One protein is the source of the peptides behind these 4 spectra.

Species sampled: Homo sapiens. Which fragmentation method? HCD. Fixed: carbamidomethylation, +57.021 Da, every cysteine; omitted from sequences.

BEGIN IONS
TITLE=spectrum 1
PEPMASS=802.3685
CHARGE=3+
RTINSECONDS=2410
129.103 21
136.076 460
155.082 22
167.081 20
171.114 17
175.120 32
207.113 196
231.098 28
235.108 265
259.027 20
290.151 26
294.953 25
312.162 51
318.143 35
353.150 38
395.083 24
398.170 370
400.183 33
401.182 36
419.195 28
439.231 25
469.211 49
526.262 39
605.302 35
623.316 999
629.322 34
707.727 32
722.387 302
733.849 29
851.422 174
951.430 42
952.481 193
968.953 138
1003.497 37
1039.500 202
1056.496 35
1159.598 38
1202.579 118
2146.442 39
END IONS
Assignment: AYYAPGYTQTSYSTEVPSTYR
Estimated confidence: high, 99%
What each peak is: y1 +R (175.120); y3 +TY (439.231); y4 +S (526.262); y5 +P (623.316); y5^2 (312.162); y6 +V (722.387); y7 +E (851.422); y8 +T (952.481); y9 +S (1039.500); y10 +Y (1202.579); y17^2 (968.953); b2 +AY (235.108); b3 +Y (398.170); b4 +A (469.211); y5-H2O (605.302); a2 (207.113); internal-PG (155.082); internal-TE (231.098); internal-PGY (318.143); internal-PGYT (419.195); imm Y (136.076)

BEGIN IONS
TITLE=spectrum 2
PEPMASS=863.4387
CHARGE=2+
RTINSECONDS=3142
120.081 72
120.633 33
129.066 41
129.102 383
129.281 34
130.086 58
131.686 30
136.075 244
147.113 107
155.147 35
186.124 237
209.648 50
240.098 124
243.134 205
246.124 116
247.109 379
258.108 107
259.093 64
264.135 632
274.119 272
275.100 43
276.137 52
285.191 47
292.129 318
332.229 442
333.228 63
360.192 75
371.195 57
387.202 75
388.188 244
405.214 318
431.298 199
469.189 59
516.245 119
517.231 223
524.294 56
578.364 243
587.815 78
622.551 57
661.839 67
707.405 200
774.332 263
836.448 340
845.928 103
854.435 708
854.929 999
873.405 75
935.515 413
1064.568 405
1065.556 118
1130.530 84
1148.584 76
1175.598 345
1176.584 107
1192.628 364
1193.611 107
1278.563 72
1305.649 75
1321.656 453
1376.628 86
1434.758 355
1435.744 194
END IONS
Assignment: QYLEQEVEEFVGKK
Estimated confidence: high, 99%
What each peak is: y1 +K (147.113); y3 +GK (332.229); y4 +V (431.298); y5 +F (578.364); y6 +E (707.405); y7 +E (836.448); y8 +V (935.515); y9 +E (1064.568); y10 +Q (1192.628); y11 +E (1321.656); y12 +L (1434.758); b2 +QY (292.129); b3 +L (405.214); y1-H2O (129.102); y1-NH3 (130.086); y10-NH3 (1175.598); y10-H2O^2 (587.815); b2-H2O (274.119); b2-NH3 (275.100); b3-H2O (387.202); b3-NH3 (388.188); b4-H2O (516.245); b4-NH3 (517.231); b6-NH3 (774.332); b7-NH3 (873.405); b10-NH3 (1278.563); b11-H2O (1376.628); a2 (264.135); parent-H2O^2 (854.435); parent-NH3^2 (854.929); internal-GK (186.124); internal-EQ-H2O (240.098); internal-LE (243.134); internal-EQ (258.108); internal-EE (259.093); internal-VGK (285.191); internal-LEQ (371.195); imm F (120.081); imm Y (136.075)

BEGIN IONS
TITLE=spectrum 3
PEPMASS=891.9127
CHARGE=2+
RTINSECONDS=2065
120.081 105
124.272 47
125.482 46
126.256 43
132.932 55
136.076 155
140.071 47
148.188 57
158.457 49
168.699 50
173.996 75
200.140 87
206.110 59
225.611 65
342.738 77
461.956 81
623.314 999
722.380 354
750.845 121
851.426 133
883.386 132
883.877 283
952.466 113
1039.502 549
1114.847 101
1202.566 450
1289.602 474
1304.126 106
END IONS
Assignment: YTQTSYSTEVPSTYR
Estimated confidence: high, 99%
What each peak is: y5 (623.314); y6 +V (722.380); y7 +E (851.426); y8 +T (952.466); y9 +S (1039.502); y10 +Y (1202.566); y11 +S (1289.602); y13-H2O^2 (750.845); parent-NH3^2 (883.386); imm Y (136.076)

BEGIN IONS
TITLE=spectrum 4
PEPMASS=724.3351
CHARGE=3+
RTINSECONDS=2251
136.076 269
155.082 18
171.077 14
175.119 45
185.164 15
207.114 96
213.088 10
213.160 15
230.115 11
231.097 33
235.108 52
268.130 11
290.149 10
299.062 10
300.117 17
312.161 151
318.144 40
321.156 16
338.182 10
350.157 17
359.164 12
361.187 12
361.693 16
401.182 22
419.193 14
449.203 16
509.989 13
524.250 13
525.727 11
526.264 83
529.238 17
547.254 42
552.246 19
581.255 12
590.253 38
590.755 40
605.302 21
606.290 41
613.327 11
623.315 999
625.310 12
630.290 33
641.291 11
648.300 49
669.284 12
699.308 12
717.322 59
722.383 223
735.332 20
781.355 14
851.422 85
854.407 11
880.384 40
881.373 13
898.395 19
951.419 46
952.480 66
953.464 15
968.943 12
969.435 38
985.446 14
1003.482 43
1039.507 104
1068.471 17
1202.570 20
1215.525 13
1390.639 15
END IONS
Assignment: YAPGYTQTSYSTEVPSTYR
Estimated confidence: high, 99%
What each peak is: y1 +R (175.119); y2 +Y (338.182); y4 +ST (526.264); y5 +P (623.315); y5^2 (312.161); y6 +V (722.383); y6^2 (361.693); y7 +E (851.422); y8 +T (952.480); y9 +S (1039.507); y10 +Y (1202.570); y12 +TS (1390.639); y17^2 (968.943); b2 +YA (235.108); b5 +PGY (552.246); b7 +TQ (781.355); b9 +TS (969.435); y2-NH3 (321.156); y5-H2O (605.302); y5-NH3 (606.290); b9-H2O (951.419); a2 (207.114); a5 (524.250); internal-PG (155.082); internal-TE-H2O (213.088); internal-TQ (230.115); internal-TE (231.097); internal-PGY (318.144); internal-PGYT (419.193); internal-PSTY (449.203); internal-PGYTQ (547.254); internal-PGYTQT (648.300); imm Y (136.076)

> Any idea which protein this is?
BAG family molecular chaperone regulator 4 (BAG4, O95429).

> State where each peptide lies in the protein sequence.
AYYAPGYTQTSYSTEVPSTYR (154-174), YAPGYTQTSYSTEVPSTYR (156-174), YTQTSYSTEVPSTYR (160-174), QYLEQEVEEFVGKK (391-404).

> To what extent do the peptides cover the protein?
They account for 35 of the protein's 457 residues (8%).